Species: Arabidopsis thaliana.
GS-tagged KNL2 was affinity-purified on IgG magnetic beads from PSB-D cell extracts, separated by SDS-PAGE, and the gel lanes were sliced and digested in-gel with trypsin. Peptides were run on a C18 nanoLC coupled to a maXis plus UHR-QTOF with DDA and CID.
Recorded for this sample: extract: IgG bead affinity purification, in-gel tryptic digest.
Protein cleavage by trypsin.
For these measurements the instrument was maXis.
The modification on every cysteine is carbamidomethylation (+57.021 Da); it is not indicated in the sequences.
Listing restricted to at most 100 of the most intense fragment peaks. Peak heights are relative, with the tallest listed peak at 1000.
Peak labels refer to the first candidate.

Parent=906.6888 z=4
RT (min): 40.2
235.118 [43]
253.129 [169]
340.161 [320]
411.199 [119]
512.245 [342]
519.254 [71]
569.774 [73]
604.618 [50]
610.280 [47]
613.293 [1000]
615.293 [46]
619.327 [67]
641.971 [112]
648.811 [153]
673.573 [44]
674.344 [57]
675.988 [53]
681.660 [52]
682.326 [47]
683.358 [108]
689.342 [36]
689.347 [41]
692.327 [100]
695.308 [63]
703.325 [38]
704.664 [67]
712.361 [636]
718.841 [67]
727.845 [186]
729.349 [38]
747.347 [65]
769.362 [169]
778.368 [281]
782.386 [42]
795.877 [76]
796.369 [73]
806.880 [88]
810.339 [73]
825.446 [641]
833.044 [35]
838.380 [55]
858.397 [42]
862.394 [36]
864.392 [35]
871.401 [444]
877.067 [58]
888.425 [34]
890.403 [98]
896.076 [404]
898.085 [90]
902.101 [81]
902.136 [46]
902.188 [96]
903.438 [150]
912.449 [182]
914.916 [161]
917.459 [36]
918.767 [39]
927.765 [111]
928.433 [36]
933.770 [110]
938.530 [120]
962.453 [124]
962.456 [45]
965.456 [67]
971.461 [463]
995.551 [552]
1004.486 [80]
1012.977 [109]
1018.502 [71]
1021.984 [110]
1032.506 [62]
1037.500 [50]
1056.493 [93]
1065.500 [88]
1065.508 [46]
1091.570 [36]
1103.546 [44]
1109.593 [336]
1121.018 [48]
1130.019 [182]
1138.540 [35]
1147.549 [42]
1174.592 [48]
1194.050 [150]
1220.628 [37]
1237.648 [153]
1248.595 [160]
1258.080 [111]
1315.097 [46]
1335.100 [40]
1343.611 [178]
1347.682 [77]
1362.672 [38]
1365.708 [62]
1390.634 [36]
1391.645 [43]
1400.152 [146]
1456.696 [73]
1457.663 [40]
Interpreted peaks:
- y2+, 253.129
- y3+, 340.161
- y4+, 411.199
- y5+, 512.245
- y6+, 613.293
- y7+, 712.361
- y8+, 825.446
- y9+, 938.530
- y10+, 995.551
- y11+, 1109.593
- y12+, 1237.648
- y12++, 619.327
- y13+, 1365.708
- y13++, 683.358
- b7+, 695.308
- b8+, 810.339
- b10+, 1037.500
- b10++, 519.254
- b11+, 1138.540
- b11++, 569.774
- b13++, 648.811
- b14++, 692.327
- b15++, 727.845
- b16++, 778.368
- b17++, 806.880
- b18++, 871.401
- b19++, 914.916
- b19+++, 610.280
- b20++, 971.461
- b21++, 1021.984
- b21+++, 681.660
- b22++, 1065.500
- b23++, 1130.019
- b24++, 1194.050
- b24+++, 796.369
- b25++, 1258.080
- b26++, 1315.097
- b26+++, 877.067
- b27++, 1343.611
- b27+++, 896.076
- b28++, 1400.152
- b28+++, 933.770
- b29++, 1456.696
- b30+++, 1004.486
- y2-H2O+, 235.118
- y12-NH3+, 1220.628
- y15-H2O++, 782.386
- b15-H2O++, 718.841
- b16-H2O++, 769.362
- b18-H2O++, 862.394
- b20-H2O++, 962.456
- b21-H2O++, 1012.977
- b22-H2O++, 1056.493
- b23-H2O++, 1121.018
- b27-NH3++, 1335.100
- b28-NH3++, 1391.645
- precursor-H2O++++, 902.188
Best match: HTGADNVDKVTSASATGESLTSEQQNGLLVTTASPH
Estimated confidence: 99%
Mods: none
Calculated monoisotopic mass: 3622.7347 Da
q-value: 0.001
Precursor neutral mass: 3622.726 Da
Peptide ends: one end was not made by the enzyme
Order not fixed by the main ion series: H1-V7, K9-V10, S12-A13, P35-H36